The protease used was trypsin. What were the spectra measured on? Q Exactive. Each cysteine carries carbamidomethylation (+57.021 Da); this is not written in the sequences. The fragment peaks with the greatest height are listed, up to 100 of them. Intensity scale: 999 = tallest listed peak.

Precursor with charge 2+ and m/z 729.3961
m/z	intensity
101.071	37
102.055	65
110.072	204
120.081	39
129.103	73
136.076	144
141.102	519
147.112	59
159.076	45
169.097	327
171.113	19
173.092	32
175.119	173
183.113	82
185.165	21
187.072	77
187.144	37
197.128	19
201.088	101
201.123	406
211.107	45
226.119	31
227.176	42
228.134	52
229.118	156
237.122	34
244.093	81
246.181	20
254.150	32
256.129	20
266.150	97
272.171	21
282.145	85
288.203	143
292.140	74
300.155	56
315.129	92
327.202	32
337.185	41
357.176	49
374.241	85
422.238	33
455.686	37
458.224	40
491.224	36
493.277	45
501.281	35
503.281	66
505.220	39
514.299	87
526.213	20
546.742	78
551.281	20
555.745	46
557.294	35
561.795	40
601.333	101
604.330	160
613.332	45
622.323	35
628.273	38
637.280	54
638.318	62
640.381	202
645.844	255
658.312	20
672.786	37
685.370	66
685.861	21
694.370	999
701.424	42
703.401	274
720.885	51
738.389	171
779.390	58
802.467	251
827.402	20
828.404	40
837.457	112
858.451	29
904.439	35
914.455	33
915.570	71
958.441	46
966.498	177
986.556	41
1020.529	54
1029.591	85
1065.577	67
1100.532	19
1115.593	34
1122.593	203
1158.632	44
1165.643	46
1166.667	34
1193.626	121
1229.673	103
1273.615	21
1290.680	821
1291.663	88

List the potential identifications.
EVAENLVVTEGAVK
Reliability: high
Other possibilities: none in contention

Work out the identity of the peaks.
y1	147.112
y2	246.181
y4	374.241
y5	503.281
y6	604.330
y7	703.401
y8	802.467
y10	1029.591
y11	1158.632
y12	1229.673
b2	229.118
b3	300.155
y1-H2O	129.103
b2-H2O	211.107
b3-H2O	282.145
b5-NH3	526.213
b6-H2O	638.318
a1	102.055
a2	201.123
p-NH3(2+)	720.885
internal GAV	228.134
internal AEN	315.129
internal NLV	327.202
internal ENL	357.176

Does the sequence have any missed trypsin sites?
The peptide contains none.

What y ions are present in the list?
y1, y2, y4, y5, y6, y7, y8, y10, y11 and y12.